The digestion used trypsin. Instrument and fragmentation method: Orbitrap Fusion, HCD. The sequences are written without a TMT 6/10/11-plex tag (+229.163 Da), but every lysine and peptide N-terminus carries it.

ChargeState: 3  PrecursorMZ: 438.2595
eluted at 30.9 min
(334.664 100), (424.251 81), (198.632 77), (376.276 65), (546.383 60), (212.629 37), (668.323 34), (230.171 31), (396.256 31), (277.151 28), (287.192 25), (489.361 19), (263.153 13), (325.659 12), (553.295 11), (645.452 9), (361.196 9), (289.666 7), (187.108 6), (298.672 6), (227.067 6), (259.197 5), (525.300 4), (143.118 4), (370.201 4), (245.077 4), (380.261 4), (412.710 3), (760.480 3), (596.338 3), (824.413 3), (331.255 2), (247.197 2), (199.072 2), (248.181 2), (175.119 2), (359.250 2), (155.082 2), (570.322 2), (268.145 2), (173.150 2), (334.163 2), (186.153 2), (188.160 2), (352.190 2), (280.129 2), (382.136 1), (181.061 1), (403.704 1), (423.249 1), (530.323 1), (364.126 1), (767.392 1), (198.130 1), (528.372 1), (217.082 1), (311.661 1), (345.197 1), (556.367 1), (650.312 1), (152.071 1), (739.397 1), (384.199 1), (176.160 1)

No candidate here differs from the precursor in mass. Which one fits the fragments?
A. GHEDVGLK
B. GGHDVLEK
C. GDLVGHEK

Choice A, GHEDVGLK. b and y ion matches: 16 for A, 2 for B and 2 for C.

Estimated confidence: firm
Peak assignments: 334.664 (b_4^2+), 424.251 (b_2), 376.276 (y_1), 546.383 (y_3), 212.629 (b_2^2+), 668.323 (b_4), 230.171 (intact tag), 396.256 (a_2), 277.151 (b_3^2+), 287.192 (b_1), 489.361 (y_2), 325.659 (b_4-18^2+), 553.295 (b_3), 645.452 (y_4), 227.067 (internal ED-18), 259.197 (a_1), 525.300 (a_3), 245.077 (internal ED), 412.710 (b_6^2+), 760.480 (y_5), 824.413 (b_6), 359.250 (y_1-17), 268.145 (b_3-18^2+), 382.136 (internal HED), 403.704 (b_6-18^2+), 364.126 (internal HED-18), 767.392 (b_5), 528.372 (y_3-18), 217.082 (internal ED-28), 650.312 (b_4-18), 739.397 (a_5), 384.199 (b_5^2+)